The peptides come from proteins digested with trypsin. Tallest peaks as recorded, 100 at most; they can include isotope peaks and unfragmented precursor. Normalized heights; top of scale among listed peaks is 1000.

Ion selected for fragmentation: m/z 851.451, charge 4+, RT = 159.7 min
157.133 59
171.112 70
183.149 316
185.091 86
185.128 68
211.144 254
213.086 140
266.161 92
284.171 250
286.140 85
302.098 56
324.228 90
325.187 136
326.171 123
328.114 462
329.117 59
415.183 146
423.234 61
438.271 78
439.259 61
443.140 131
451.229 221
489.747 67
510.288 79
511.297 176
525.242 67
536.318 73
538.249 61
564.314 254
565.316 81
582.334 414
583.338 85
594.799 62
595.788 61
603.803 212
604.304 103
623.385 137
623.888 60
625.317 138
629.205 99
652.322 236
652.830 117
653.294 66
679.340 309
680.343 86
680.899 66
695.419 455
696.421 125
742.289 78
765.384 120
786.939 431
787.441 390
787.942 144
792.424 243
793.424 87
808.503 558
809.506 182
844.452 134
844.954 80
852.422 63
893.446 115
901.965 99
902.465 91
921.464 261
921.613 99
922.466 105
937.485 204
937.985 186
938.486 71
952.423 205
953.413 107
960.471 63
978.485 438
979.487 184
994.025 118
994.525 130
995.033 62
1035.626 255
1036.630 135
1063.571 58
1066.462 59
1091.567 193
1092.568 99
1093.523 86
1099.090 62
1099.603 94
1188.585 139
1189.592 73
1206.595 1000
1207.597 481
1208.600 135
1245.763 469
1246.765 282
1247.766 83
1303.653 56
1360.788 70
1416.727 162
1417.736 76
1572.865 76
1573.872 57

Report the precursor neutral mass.
3401.775 Da, found by subtracting 1.00728 from the m/z and multiplying the difference by 4.

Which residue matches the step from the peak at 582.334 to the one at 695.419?
Subtraction gives 113.085, which matches the residue mass of leucine or isoleucine (L/I) (113.084).

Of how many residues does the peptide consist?
It has 31 residues.

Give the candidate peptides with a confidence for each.
* IAEHIDLEGLDPLLADDPDDPLNIIIANIHK - 0.99

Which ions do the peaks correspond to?
b(11)	1206.595
y(7)	808.503
b(11) isotope	1207.597
y(11)	1245.763
int. DDP	328.114
y(6)	695.419
b(9)	978.485
y(14)++	786.939
y(5)	582.334
y(14)++ isotope	787.441
int. PL-CO	183.149
b(6)	679.340
y(11) isotope	1246.765
b(8)	921.464
y(9)	1035.626
int. PL	211.144
b(5)	564.314
y(2)	284.171
b(7)	792.424
b(12)++	652.322
b(4)	451.229
b(11)++	603.803
y(17)++	937.485
b(10)	1091.567
y(17)++ isotope	937.985
b(9) isotope	979.487
y(7) isotope	809.506
y(4)	511.297
b(13)	1416.727
int. DLEG	415.183
y(14)++ 2nd isotope	787.942
int. DP	213.086
b(11)-H2O	1188.585
int. PLLADD	625.317
y(11)++	623.385
int. PLN	325.187
y(9) isotope	1036.630
b(11) 2nd isotope	1208.600
y(15)++	844.452
int. DDPD	443.140
y(18)++ isotope	994.525
y(6) isotope	696.421
int. LDP	326.171
y(18)++	994.025
b(12)++ isotope	652.830
y(16)-NH3++	893.446
b(8) isotope	922.466
b(11)++ isotope	604.304
y(16)++	901.965
b(10) isotope	1092.568
y(2)-H2O	266.161
y(16)++ isotope	902.465
int. PLL	324.228
b(7) isotope	793.424
int. DP-CO	185.091
b(6) isotope	680.343
y(5) isotope	583.338
int. GLD	286.140
y(11) 2nd isotope	1247.766
b(5) isotope	565.316
y(15)++ isotope	844.954
int. PLLAD	510.288
int. PLNI	438.271
y(14)	1572.865
b(13) isotope	1417.736
b(11)-H2O isotope	1189.592
a(5)	536.318
y(17)++ 2nd isotope	938.486
y(12)	1360.788
int. GL	171.112
b(2)	185.128
b(9)++	489.747
y(12)++	680.899
b(9)-H2O	960.471
b(11)-H2O++	594.799
y(18)++ 2nd isotope	995.033
y(20)++	1099.090
int. PDDPL	538.249
a(4)	423.234
y(11)++ isotope	623.888
int. DDP isotope	329.117
a(2)	157.133
a(10)	1063.571
y(14) isotope	1573.872
b(12)	1303.653
int. ADD	302.098